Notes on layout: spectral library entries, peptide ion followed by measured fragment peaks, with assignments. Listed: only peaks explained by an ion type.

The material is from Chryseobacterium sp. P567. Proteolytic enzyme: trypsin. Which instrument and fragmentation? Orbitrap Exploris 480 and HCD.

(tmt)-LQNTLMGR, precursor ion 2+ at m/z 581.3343
112.087 [11] imm(R-NH3)
158.092 [14] y(1)-NH3+
175.119 [40] y(1)+
215.114 [14] y(2)-NH3+
230.170 [100] intact tag
315.259 [18] a(1)+
343.254 [19] b(1)+
346.153 [13] y(3)-NH3+
471.312 [25] b(2)+
572.823 [12] prec-NH3++
585.356 [21] b(3)+
686.402 [42] b(4)+
691.355 [12] y(6)+
799.486 [36] b(5)+
819.413 [29] y(7)+
930.525 [14] b(6)+
987.544 [13] b(7)+
Confidence in the match: 0.99

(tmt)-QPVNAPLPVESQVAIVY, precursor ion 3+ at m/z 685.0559
136.075 [12] imm(Y)
169.133 [17] internal PV-CO
182.081 [21] y(1)+
197.128 [15] internal PV
216.097 [7] internal SQ
230.170 [6] intact tag
281.149 [21] y(2)+
315.166 [5] internal SQV
326.171 [33] internal PVE
358.228 [36] b(1)+
413.202 [9] internal PVES
541.261 [24] internal PVESQ
554.349 [22] b(3)+
640.329 [17] internal PVESQV
668.392 [57] b(4)+
711.435 [10] a(5)+
739.429 [100] b(5)+
836.480 [6] b(6)+
949.565 [96] b(7)+
1145.684 [8] b(9)+
Confidence in the match: 0.99

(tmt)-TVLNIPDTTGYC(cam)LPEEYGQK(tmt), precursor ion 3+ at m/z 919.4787
133.043 [11] imm(C(cam))
136.076 [28] imm(Y)
199.108 [8] internal PE-CO
213.087 [7] internal PD
227.102 [16] internal PE
230.170 [16] intact tag
296.124 [9] internal PDT-H2O
314.134 [8] internal PDT
356.145 [15] internal PEE
376.276 [20] y(1)+
430.286 [8] b(2)+
504.334 [8] y(2)+
540.282 [16] y(7)++
543.370 [12] b(3)+
561.355 [33] y(3)+
657.413 [55] b(4)+
724.418 [25] y(4)+
742.501 [13] a(5)+
770.496 [100] b(5)+
853.459 [14] y(5)+
982.575 [9] b(7)+
1079.556 [84] y(7)+
1083.623 [5] b(8)+
1192.639 [8] y(8)+
1241.693 [12] b(10)+
1352.673 [6] y(9)+
Confidence in the match: 0.98

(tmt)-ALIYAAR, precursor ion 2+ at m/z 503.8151
112.087 [11] imm(R-NH3)
136.076 [67] imm(Y)
158.092 [30] y(1)-NH3+
175.119 [100] y(1)+
229.130 [20] y(2)-NH3+
230.170 [98] intact tag
273.213 [13] a(1)+
300.166 [12] y(3)-NH3+
301.207 [30] b(1)+
414.291 [47] b(2)+
527.375 [74] b(3)+
593.340 [15] y(5)+
690.439 [66] b(4)+
706.424 [25] y(6)+
761.474 [50] b(5)+
832.510 [13] b(6)+
Confidence in the match: 0.99

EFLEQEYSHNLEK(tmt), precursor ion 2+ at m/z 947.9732
110.071 [24] imm(H)
120.081 [16] imm(F)
225.098 [13] internal SH
230.170 [60] intact tag
240.097 [23] internal EQ-H2O
243.134 [27] internal LE
249.123 [63] a(2)+
258.108 [42] internal EQ
277.118 [93] b(2)+
369.141 [15] internal EQE-H2O
371.192 [19] internal LEQ
372.191 [34] b(3)-H2O+
376.275 [69] y(1)+
387.151 [16] internal EQE
390.200 [29] b(3)+
501.238 [14] b(4)-H2O+
505.317 [69] y(2)+
618.402 [57] y(3)+
647.302 [12] b(5)+
680.344 [26] y(9)-NH3++
715.419 [15] y(4)-NH3+
732.444 [100] y(4)+
758.335 [15] b(6)-H2O+
869.503 [66] y(5)+
939.461 [25] prec-NH3++
956.532 [79] y(6)+
1119.597 [41] y(7)+
1120.598 [47] y(7)+ isotope
1248.640 [24] y(8)+
Confidence in the match: 0.99

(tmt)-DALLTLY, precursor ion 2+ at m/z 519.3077
136.075 [33] imm(Y)
182.081 [34] y(1)+
187.144 [16] internal LT-CO
197.128 [9] internal LT-H2O
215.138 [5] internal LT
230.170 [14] intact tag
295.165 [9] y(2)+
345.197 [8] b(1)+
388.239 [5] a(2)+
416.234 [36] b(2)+
501.323 [13] a(3)+
529.318 [100] b(3)+
614.406 [6] a(4)+
642.401 [66] b(4)+
715.455 [7] a(5)+
725.438 [74] b(5)-H2O+
743.449 [44] b(5)+
Confidence in the match: 0.99